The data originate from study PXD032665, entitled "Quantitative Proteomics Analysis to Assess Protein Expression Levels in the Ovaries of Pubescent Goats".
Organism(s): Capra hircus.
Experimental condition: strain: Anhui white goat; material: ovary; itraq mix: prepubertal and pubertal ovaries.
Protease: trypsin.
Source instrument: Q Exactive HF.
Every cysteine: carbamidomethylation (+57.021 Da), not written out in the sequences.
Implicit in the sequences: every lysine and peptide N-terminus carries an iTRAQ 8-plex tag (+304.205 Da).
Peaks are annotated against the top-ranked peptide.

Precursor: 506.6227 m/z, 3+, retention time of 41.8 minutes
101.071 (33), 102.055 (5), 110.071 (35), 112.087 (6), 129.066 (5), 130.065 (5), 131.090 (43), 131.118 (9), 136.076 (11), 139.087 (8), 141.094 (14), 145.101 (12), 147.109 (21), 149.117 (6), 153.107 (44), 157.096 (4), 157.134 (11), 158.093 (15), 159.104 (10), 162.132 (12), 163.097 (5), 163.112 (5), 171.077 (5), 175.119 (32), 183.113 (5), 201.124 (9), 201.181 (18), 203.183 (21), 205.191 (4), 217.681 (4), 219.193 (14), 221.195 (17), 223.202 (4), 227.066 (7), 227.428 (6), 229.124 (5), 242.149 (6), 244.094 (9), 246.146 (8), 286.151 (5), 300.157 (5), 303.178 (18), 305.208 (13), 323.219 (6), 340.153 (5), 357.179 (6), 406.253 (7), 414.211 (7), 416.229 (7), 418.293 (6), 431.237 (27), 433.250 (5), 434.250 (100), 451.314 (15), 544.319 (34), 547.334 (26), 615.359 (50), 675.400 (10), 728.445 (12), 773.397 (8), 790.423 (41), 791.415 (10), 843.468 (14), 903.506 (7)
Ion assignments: 101.071 Q immonium; 102.055 E immonium; 112.087 R-NH3 immonium; 129.066 GA internal; 158.093 y1-NH3; 175.119 y1; 242.149 LQ internal; 244.094 QD internal; 286.151 y3-NH3; 300.157 DLA internal; 303.178 y3; 357.179 LQD internal; 414.211 y4-NH3; 431.237 y4; 434.250 b1; 544.319 y5; 547.334 b2; 615.359 y6; 675.400 b3; 728.445 y7; 773.397 b4-NH3; 790.423 b4; 843.468 y8; 903.506 b5
Best candidate: ELQDLALQGAR
Confidence: 99%
Next best: nothing close
Calculated mass: 1516.8516 Da
Cleavages seen: 9 of 10
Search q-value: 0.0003
Observed mass: 1516.846 Da
Order taken from the database: G9-A10